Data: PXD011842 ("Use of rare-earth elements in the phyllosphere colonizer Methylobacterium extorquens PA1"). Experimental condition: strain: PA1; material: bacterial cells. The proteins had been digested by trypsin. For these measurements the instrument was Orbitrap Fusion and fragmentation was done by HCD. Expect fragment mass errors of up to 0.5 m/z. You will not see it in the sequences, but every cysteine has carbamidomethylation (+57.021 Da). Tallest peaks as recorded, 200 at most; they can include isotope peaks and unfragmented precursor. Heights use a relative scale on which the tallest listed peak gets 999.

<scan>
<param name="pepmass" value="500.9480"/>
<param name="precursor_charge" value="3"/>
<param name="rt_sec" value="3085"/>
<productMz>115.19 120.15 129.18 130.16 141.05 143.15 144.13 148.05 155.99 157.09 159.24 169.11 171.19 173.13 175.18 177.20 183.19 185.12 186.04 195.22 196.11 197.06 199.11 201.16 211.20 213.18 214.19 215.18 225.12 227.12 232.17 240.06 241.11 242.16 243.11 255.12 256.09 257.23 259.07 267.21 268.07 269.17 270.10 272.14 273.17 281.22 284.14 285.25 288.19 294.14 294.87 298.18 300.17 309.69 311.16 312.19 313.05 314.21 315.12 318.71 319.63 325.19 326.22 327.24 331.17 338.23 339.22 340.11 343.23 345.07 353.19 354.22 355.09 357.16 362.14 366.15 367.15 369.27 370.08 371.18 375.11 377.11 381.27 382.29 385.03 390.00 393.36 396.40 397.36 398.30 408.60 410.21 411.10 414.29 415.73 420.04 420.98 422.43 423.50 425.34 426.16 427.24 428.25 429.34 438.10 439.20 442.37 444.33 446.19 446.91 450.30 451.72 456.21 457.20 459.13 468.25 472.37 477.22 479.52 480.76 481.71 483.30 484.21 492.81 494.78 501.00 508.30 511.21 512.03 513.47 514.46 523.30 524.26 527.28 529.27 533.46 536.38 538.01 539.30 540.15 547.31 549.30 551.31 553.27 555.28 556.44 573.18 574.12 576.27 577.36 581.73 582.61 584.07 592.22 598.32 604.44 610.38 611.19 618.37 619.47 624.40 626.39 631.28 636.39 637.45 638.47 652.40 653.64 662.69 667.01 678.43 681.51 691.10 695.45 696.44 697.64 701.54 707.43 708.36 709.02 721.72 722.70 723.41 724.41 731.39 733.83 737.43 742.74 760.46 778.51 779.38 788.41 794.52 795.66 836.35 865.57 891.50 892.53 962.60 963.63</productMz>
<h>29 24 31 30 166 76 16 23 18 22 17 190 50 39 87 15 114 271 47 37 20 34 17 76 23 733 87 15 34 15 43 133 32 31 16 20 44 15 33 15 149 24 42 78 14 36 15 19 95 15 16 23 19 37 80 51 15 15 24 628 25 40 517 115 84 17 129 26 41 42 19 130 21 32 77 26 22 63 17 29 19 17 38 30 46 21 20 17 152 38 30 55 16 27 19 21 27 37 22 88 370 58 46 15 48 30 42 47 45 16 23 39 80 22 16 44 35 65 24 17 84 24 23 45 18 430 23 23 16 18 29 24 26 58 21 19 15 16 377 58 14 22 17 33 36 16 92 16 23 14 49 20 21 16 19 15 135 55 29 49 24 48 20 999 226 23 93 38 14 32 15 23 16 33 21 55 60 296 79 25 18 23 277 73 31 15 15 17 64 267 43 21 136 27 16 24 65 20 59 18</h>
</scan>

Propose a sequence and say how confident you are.
APAVAEALAAPLGHGR
P(correct): 99%

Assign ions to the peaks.
a2 141.05 | b2 169.11 | y1 175.18 | y3++ 185.12 | y2 232.17 | b3 240.06 | y6++ 318.71 | b4 339.22 | y7++ 354.22 | y3 369.27 | y3 M+1 370.08 | b5 410.21 | b5 M+1 411.10 | y4 426.16 | y4 M+1 427.24 | y10++ or b11++ 481.71 | y5 or b6 539.30 | b7 610.38 | b7 M+1 611.19 | y6 636.39 | y6 M+1 637.45 | y7 707.43 | y7 M+1 708.36 | b8 723.41 | b8 M+1 724.41 | y8 778.51 | y8 M+1 779.38 | b9 794.52 | b9 M+1 795.66 | b10 865.57 | y9 891.50 | y9 M+1 892.53

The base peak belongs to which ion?
The peak at m/z 636.39 comes from y6, that is, the last 6 residues (PLGHGR), charge 1+.